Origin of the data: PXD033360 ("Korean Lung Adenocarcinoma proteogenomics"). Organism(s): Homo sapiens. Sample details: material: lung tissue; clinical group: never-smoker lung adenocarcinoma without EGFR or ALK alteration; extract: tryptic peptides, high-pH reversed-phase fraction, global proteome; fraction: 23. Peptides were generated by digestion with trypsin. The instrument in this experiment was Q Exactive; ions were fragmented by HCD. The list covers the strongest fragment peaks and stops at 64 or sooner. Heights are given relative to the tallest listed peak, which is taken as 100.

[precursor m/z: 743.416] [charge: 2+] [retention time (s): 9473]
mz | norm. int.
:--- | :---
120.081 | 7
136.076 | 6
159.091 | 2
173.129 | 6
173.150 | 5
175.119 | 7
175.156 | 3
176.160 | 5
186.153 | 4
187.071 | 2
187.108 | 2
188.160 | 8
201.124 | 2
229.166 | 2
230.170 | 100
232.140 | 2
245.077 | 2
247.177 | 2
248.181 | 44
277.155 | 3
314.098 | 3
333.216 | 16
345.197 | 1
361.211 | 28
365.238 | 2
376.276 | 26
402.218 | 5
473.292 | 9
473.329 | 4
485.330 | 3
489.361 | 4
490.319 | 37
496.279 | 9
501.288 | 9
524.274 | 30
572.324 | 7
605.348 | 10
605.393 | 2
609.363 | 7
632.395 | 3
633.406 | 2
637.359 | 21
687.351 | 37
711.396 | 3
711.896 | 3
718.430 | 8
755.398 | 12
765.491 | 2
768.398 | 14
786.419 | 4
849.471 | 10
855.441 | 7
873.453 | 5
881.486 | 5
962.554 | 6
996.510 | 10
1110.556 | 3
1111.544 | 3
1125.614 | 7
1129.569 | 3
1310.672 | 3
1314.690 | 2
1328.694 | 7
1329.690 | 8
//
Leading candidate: (tmt)-MYLMLDNK(tmt)
Confidence: firm, 99%
Alternative assignments: none found
Mods: a TMT 6/10/11-plex tag on the N-terminus and a TMT 6/10/11-plex tag on K8 | Formula: C61[13C]8H114N12[15N]2O17S2 | Monoisotopic mass: 1484.8137 Da | Explained intensity: 60% | Cleavages seen: 7 of 7 | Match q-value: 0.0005 | Protein: Signal transducer and activator of transcription 1-alpha/beta (STAT1, P42224) | Taxon: Homo sapiens | Neutral mass: 1484.817 Da
Identified fragments:
intact tag: 230.170
y2: 490.319
b2: 524.274
b1: 361.211
y1: 376.276
b3: 637.359
a1: 333.216
b4: 768.398
b6: 996.510
y3: 605.348
y5: 849.471
a2: 496.279
y2-NH3: 473.292
y4: 718.430
a3: 609.363
y7: 1125.614
y6: 962.554
imm. Y: 136.076
b5: 881.486
b7: 1110.556
internal YL: 277.155